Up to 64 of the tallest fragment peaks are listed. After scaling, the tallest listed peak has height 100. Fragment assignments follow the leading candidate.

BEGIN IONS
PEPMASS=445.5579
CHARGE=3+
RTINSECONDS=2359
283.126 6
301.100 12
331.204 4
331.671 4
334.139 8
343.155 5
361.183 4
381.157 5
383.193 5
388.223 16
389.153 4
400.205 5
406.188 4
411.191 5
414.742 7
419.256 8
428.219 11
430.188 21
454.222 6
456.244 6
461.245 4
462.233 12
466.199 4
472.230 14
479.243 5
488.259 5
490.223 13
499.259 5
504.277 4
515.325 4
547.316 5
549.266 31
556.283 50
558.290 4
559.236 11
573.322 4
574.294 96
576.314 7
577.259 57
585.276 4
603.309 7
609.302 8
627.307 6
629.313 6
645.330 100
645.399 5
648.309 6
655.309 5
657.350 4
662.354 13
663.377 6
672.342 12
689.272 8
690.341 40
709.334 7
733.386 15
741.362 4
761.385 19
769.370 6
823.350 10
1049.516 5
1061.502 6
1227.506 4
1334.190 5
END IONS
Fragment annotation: y3 +GVR = 331.20, y4 +G = 388.22, y6 +EG = 574.29, y7 +A = 645.33, b4 = 430.19, b5 +F = 577.26, b6 +L = 690.34, b7 +A = 761.39, b11 = 1061.50, y5-NH3 = 428.22, y6-H2O = 556.28, b6-H2O = 672.34, a5 = 549.27, a7 = 733.39, int GEF = 334.14, int KGEF = 462.23
First choice: DKGEFLAEGGGVR (confidence 99%)
Modified residues: none
Chemical formula: C57H91N17O20
Monoisotopic mass: 1333.6626 Da
Precursor error: -8.0 ppm
Matched intensity: 63%
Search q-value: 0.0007
Cleavage: one end was not made by the enzyme
Residues the ladder does not order: D1-E4, E8-G9, V12-R13

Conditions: Material from Sus scrofa domesticus was analysed. The sample: material: wound fluid from dressing; time: 24 hours post infection (day 1); extract: endogenous peptides (30 kDa filtrate). Digestion was done with trypsin. Instrument: timsTOF HT.